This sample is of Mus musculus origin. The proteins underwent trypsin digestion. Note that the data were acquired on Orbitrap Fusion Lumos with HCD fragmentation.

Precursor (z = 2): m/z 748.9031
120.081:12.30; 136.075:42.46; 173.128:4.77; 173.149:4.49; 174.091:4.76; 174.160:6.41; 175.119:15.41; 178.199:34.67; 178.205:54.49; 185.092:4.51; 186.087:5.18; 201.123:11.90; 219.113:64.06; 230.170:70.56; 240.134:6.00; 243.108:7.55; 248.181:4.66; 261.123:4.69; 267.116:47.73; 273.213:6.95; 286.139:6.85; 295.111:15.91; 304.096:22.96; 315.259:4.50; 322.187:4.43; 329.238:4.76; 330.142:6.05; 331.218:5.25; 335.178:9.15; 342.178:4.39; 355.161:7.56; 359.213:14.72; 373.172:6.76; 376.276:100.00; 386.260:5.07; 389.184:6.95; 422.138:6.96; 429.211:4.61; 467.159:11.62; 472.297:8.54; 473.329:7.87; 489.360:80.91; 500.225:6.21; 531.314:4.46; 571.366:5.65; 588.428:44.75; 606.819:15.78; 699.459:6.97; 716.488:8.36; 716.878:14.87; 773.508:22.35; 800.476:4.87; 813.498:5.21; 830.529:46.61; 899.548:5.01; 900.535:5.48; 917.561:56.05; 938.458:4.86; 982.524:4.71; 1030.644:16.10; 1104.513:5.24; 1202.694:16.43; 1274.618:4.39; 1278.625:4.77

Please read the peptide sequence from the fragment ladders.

A precursor at m/z 748.9031 with charge 2+ means a neutral mass of 1495.792 Da.

The y ladder begins at 19.018 (water plus a proton) and is read from the C-terminus:
y1 376.276: +357.258 = K(+229.16)
y2 489.360: +113.084 = L/I
y3 588.428: +99.068 = V
y4 716.488: +128.060 = Q
y5 773.508: +57.020 = G
y6 830.529: +57.021 = G
y7 917.561: +87.032 = S
y8 1030.644: +113.083 = L/I
y10 1202.694: +172.050 = a mass that would fit D + G
Last y -> MH+ (whole peptide): 294.10 = a mass that would fit F + M(+15.99), or M + Y

b ladder, read from the N-terminal end, beginning with a proton (1.007):
b2 295.111: +294.104 = a mass that would fit F + M(+15.99), or M + Y
b4 467.159: +172.048 = a mass that would fit D + G

These steps get as far as [294.104 Da][172.048 Da]LSGGQVLK(+229.16), leaving the gaps open. L stands for leucine or isoleucine, which have the same mass.

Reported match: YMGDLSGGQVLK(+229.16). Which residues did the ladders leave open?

294.104: YM, 294.104 by calculation
172.048: GD, 172.048 by calculation
Total: 1495.791 Da calculated, 1495.792 Da from the precursor.

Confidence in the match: confident, 99%
Identified fragments: {"y1": 376.276, "y2": 489.360, "y3": 588.428, "y4": 716.488, "y5": 773.508, "y6": 830.529, "y7": 917.561, "y8": 1030.644, "y10": 1202.694, "b2": 295.111, "b4": 467.159, "y4-NH3": 699.459, "y6-NH3": 813.498, "y7-H2O": 899.548, "y7-NH3": 900.535, "b11-NH3": 1104.513, "a2": 267.116, "internal LS-CO": 173.128, "internal GQ": 186.087, "internal LS": 201.123, "internal GGQ": 243.108, "internal GDL": 286.139, "internal MGD": 304.096, "internal SGGQ": 330.142, "internal GGQV": 342.178, "internal GDLS": 373.172, "immonium Y": 136.075, "intact tag": 230.170}